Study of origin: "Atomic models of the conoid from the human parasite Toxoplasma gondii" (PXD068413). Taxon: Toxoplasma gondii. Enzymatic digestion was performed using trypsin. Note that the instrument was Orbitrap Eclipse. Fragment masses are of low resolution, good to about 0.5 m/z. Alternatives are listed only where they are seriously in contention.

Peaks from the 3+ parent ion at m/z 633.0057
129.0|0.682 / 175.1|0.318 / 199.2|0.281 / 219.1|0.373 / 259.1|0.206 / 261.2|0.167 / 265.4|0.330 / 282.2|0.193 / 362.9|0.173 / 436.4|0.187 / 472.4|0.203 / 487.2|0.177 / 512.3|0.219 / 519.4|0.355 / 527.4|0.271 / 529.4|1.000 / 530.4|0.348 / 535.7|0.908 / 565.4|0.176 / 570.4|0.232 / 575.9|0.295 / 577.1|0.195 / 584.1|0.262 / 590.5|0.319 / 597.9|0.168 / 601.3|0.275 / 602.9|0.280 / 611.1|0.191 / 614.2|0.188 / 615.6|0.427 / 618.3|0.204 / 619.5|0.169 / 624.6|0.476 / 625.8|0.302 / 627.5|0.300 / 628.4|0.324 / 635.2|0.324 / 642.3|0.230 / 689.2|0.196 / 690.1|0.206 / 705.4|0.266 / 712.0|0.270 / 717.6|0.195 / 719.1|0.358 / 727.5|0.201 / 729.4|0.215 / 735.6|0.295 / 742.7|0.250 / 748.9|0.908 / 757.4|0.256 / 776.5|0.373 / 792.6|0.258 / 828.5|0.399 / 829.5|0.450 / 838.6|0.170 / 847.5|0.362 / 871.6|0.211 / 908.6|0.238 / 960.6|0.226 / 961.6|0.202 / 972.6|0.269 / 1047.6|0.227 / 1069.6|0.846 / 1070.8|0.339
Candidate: KVGEDLSVPTNEVPKER
Conf.: 0.99
Close rivals: none close
Molecular formula: C81H137N23O29 | Theoretical neutral mass: 1895.9953 Da | Precursor error: +0.0 ppm | Share of listed intensity explained: 40% | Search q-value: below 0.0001 | From protein: Dipeptidyl peptidase 1 (CPC2, A0A125YLA1) | Position in protein: 233-249 | Taxon: Toxoplasma gondii | Order not shown by the fragments: V2-E4, D5-L6, P14-E16
Peak annotations:
129.0|0.682 [?] / 175.1|0.318 [y1] / 199.2|0.281 [?] / 219.1|0.373 [?] / 259.1|0.206 [?] / 261.2|0.167 [?] / 265.4|0.330 [b5^2 or y4^2] / 282.2|0.193 [?] / 362.9|0.173 [?] / 436.4|0.187 [y7^2] / 472.4|0.203 [?] / 487.2|0.177 [y8^2] / 512.3|0.219 [b5-17 or y4-17] / 519.4|0.355 [?] / 527.4|0.271 [?] / 529.4|1.000 [y4] / 530.4|0.348 [y4 13C] / 535.7|0.908 [y9^2] / 565.4|0.176 [?] / 570.4|0.232 [?] / 575.9|0.295 [y10-18^2] / 577.1|0.195 [?] / 584.1|0.262 [?] / 590.5|0.319 [y16^3] / 597.9|0.168 [?] / 601.3|0.275 [?] / 602.9|0.280 [?] / 611.1|0.191 [?] / 614.2|0.188 [?] / 615.6|0.427 [?] / 618.3|0.204 [?] / 619.5|0.169 [?] / 624.6|0.476 [?] / 625.8|0.302 [?] / 627.5|0.300 [?] / 628.4|0.324 [y5 or y11^2] / 635.2|0.324 [b12^2] / 642.3|0.230 [b6] / 689.2|0.196 [?] / 690.1|0.206 [?] / 705.4|0.266 [?] / 712.0|0.270 [?] / 717.6|0.195 [?] / 719.1|0.358 [?] / 727.5|0.201 [?] / 729.4|0.215 [b7] / 735.6|0.295 [?] / 742.7|0.250 [y13^2] / 748.9|0.908 [?] / 757.4|0.256 [y6] / 776.5|0.373 [?] / 792.6|0.258 [?] / 828.5|0.399 [b8] / 829.5|0.450 [?] / 838.6|0.170 [?] / 847.5|0.362 [?] / 871.6|0.211 [y7] / 908.6|0.238 [b9-17] / 960.6|0.226 [?] / 961.6|0.202 [?] / 972.6|0.269 [y8] / 1047.6|0.227 [?] / 1069.6|0.846 [y9] / 1070.8|0.339 [y9 13C]